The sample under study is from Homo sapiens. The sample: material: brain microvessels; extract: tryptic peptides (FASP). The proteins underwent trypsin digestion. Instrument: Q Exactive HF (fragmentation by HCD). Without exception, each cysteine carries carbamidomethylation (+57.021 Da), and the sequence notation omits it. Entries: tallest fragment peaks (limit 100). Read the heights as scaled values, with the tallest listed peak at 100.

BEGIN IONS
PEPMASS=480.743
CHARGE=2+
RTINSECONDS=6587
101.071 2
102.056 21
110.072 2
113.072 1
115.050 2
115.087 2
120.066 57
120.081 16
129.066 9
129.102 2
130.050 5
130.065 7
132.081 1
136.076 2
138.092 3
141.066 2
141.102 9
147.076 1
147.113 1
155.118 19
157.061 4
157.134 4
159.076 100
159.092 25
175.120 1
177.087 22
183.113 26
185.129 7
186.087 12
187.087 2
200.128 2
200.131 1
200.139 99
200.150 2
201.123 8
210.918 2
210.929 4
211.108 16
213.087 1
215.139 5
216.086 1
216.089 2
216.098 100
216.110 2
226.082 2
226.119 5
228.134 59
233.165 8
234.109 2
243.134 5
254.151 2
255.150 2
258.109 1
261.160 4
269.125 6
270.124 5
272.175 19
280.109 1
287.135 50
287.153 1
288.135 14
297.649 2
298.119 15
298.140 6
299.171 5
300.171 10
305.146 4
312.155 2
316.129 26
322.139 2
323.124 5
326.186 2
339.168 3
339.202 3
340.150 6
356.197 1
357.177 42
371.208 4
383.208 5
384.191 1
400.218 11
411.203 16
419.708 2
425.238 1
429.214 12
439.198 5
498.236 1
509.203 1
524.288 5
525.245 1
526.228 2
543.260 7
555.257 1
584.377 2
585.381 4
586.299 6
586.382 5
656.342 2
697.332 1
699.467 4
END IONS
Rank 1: NLEWIAGGT
How sure: 99%
Runners-up: none
Modifications: none; Theoretical neutral mass: 959.4712 Da; Explained intensity: 77%; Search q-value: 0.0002; Protein: Collagen alpha-2(VI) chain (COL6A2, P12110); Protein positions: 693-701; Species: Homo sapiens; Precursor neutral mass: 959.471 Da; Cleavage: one end was not made by the enzyme; Stretches of unproven order: N1-L2
Peak annotations: y2-H2O (159.076) | y3-H2O (216.098) | a2 (200.139) | b2 (228.134) | y1 (120.066) | y4-H2O (287.135) | b3 (357.177) | int EW (316.129) | immonium W (159.092) | y2 (177.087) | y1-H2O (102.056) | int WI-CO (272.175) | int LEW-H2O (411.203) | b2-NH3 (211.108) | int EW-H2O (298.119) | int EW-CO (288.135) | int AGG (186.087) | int LEW (429.214) | y5-H2O (400.218) | int WI (300.171) | int AG (129.066) | int IA (185.129) | b4 (543.260) | b3-NH3 (340.150) | y6-H2O (586.299) | int LE (243.134) | int IAGG (299.171) | int LE-CO (215.139) | int WIA (371.208) | int IA-CO (157.134) | y4 (305.146) | b3-H2O (339.168) | b4-NH3 (526.228) | b5 (656.342) | int GG (115.050) | y3 (234.109) | int AG-CO (101.071) | b4-H2O (525.245)